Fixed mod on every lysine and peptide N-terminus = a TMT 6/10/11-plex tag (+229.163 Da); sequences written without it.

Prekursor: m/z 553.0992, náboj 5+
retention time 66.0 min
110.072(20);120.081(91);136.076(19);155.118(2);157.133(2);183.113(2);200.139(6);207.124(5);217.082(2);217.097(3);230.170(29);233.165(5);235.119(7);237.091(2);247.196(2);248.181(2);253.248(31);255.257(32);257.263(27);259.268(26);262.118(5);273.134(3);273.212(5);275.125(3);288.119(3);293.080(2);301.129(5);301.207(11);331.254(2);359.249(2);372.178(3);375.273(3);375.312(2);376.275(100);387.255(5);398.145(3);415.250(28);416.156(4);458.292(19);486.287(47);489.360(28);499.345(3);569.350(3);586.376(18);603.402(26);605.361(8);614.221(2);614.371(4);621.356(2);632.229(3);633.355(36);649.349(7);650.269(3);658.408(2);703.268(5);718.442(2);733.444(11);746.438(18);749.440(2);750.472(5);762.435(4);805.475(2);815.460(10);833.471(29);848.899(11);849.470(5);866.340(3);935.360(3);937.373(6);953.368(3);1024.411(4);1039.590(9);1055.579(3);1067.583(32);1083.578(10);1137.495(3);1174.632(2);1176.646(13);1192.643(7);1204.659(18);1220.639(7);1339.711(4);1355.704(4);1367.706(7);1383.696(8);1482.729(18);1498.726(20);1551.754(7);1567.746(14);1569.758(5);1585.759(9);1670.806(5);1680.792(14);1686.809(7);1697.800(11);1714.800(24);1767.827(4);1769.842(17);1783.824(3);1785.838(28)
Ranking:
- ANAFLSPH[Oxidation]HYDSEAILFNIK (30%)
- ANAFLSPHH[Oxidation]YDSEAILFNIK (20%)
- ANAFLSP[Oxidation]HHYDSEAILFNIK (20%)
- anything else (30%)
Assigned peaks, assuming the first: 110.07 -> immonium H, 120.08 -> immonium F, 136.08 -> immonium Y, 217.08 -> int SE, 230.17 -> intact tag, 262.12 -> int FN, 273.13 -> int HY-CO, 273.21 -> a1, 288.12 -> int SEA, 301.13 -> int HY, 301.21 -> b1, 359.25 -> y1-NH3, 376.28 -> y1, 387.26 -> a2, 415.25 -> b2, 416.16 -> int HYD, 458.29 -> a3, 486.29 -> b3, 489.36 -> y2, 586.38 -> y3-NH3, 603.40 -> y3, 605.36 -> a4, 633.36 -> b4, 718.44 -> a5, 733.44 -> y4-NH3, 746.44 -> b5, 750.47 -> y4, 805.48 -> a6, 815.46 -> b6-H2O, 833.47 -> b6, 848.90 -> b13-H2O++, 1055.58 -> a8, 1083.58 -> b8, 1192.64 -> a9, 1220.64 -> b9, 1355.70 -> a10, 1383.70 -> b10, 1498.73 -> b11, 1567.75 -> b12-H2O, 1585.76 -> b12, 1686.81 -> a13, 1714.80 -> b13, 1767.83 -> b14-H2O, 1785.84 -> b14

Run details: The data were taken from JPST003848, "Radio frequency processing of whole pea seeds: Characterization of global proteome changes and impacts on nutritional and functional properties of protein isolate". The sample under study is from Lathyrus oleraceus subsp. oleraceus. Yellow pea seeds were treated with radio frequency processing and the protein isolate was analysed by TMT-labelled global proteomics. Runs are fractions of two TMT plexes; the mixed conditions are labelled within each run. Recorded for this sample: material: seed protein isolate. Proteolysis was carried out with trypsin. Tandem mass spectra were obtained on Q Exactive.